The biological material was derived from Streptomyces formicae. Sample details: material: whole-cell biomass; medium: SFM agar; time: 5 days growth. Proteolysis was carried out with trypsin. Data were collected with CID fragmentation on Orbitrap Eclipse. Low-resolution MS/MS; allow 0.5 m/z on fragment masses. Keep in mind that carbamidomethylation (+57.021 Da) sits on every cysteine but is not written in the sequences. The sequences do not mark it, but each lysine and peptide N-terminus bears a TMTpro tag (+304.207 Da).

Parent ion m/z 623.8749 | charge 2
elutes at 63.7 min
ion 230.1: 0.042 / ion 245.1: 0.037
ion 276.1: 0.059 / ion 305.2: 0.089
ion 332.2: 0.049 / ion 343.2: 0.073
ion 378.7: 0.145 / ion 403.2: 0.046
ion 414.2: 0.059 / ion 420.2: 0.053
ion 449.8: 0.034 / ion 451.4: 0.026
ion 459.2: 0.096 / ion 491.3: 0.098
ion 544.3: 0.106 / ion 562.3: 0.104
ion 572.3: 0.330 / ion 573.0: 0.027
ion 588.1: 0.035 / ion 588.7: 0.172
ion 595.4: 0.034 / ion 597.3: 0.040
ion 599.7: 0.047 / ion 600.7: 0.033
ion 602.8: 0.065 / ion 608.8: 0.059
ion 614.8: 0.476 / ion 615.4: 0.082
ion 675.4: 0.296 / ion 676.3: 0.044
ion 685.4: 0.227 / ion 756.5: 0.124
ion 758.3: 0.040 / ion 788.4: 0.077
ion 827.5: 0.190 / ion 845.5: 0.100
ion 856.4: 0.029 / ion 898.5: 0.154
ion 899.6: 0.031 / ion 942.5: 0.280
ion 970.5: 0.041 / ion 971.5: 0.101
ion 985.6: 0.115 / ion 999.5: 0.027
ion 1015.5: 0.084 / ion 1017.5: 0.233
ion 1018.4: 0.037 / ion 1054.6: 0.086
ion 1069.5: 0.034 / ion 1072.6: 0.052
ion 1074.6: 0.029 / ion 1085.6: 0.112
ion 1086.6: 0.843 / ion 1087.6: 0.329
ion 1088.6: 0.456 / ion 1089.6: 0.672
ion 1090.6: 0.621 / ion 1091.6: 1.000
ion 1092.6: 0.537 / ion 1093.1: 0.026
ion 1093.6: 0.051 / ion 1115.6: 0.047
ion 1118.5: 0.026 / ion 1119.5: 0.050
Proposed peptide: PGILAAASSR 0.99
Modified residues: only the fixed ones
Monoisotopic mass: 1245.7366 Da
Precursor error: -1.1 ppm
Matched intensity: 30%
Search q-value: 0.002
From protein: non-specific serine/threonine protein kinase (KY5_2389c, A0A291Q7F2)
Species: Streptomyces formicae
Measured neutral mass: 1245.735 Da
Ion assignments: 614.8 (p-H2O^2), 572.3 (b3), 675.4 (y7), 685.4 (b4), 827.5 (b6), 898.5 (b7), 756.5 (b5), 985.6 (b8), 544.3 (a3), 562.3 (y6), 845.5 (y9), 491.3 (y5), 459.2 (b2), 1054.6 (b9-H2O), 788.4 (y8), 420.2 (y4), 1072.6 (b9), 332.2 (y3-NH3), 403.2 (y4-NH3), 676.3 (y7 iso1), 245.1 (y2-NH3), 899.6 (b7 iso1)